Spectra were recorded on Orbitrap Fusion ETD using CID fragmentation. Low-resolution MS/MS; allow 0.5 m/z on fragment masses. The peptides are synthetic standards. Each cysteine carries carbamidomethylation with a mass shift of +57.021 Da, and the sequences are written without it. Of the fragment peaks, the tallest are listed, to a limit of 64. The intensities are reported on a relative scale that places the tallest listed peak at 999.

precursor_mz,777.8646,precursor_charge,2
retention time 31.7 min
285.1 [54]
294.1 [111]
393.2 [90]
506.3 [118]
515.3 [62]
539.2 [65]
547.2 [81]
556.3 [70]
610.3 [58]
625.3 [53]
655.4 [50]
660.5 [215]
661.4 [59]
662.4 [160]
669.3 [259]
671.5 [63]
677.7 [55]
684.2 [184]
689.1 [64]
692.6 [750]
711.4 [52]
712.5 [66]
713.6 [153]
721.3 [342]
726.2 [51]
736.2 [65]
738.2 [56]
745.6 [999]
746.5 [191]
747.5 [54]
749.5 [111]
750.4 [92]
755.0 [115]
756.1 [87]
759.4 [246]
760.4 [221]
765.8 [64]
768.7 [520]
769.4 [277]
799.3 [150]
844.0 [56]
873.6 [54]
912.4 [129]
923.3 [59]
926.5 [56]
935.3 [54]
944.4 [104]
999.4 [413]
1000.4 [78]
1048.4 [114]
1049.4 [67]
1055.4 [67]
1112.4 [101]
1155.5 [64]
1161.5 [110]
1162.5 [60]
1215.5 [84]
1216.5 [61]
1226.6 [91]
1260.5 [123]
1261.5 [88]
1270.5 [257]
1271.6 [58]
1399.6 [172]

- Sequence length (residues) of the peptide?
  13 residues.

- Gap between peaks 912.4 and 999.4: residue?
  Observed difference: 87.0. Matching residue: serine (S). Residue mass: 87.0.

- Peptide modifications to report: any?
  Nope.

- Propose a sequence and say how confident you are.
  * LSQNLSLDHFDEH [confident, 99%]

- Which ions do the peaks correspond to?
  y2+: 285.1
b5-NH3+: 539.2
y4+: 547.2
b5+: 556.3
b6-H2O+: 625.3
y11++: 677.7
y5+: 684.2
y12++: 721.3
precursor-H2O++: 768.7
y6+: 799.3
y7+: 912.4
y8+: 999.4
y8+ isotope: 1000.4
y9+: 1112.4
b10+: 1155.5
y10+: 1226.6
b11+: 1270.5
b11+ isotope: 1271.6
b12+: 1399.6

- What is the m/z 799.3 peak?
  Peak m/z 799.3 -> y6+: the last 6 residues (DHFDEH), charge 1+.

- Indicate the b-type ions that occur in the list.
  b5, b10, b11 and b12.

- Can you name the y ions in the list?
  y2, y4, y5, y6, y7, y8, y9, y10, y11 and y12.